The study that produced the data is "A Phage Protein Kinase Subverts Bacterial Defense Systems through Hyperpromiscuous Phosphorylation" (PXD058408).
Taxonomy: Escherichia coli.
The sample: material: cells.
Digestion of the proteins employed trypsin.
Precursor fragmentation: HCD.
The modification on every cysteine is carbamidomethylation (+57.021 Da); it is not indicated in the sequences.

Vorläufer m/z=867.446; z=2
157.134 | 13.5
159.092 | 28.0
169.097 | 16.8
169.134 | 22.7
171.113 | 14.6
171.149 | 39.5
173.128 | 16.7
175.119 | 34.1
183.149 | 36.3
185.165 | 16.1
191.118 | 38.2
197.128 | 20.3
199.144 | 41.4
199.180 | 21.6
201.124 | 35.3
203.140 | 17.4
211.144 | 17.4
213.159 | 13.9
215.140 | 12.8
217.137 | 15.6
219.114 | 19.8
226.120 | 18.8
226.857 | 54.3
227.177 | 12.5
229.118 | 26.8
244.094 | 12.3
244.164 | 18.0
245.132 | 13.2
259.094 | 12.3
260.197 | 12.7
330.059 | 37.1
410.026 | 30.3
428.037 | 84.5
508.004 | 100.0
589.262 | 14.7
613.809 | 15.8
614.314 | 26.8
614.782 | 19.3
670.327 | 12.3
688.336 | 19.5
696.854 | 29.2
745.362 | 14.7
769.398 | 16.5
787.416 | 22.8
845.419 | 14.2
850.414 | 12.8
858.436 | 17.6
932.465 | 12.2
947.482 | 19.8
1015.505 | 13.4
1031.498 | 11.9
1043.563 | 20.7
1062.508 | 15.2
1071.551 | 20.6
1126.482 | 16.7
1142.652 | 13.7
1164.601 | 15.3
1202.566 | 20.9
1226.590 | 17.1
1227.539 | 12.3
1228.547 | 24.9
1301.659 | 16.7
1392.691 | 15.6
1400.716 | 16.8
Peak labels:
199.144	b2
171.149	a2
787.416	b8
1043.563	b10
947.482	y8
688.336	b7
858.436	precursor-H2O(2+)
203.140	y2
1400.716	b13
769.398	b8-H2O
670.327	b7-H2O
Likeliest peptide: VVMTADAVKQVEEMLA (confidence 90%)
Bond coverage: 6 of 15
From protein: Large ribosomal subunit protein uL4 (rplD, P60725)
Position in protein: 186-201
Organism: Escherichia coli
Order not shown by the fragments: M3-A7, K9-Q10, V11-E13, L15-A16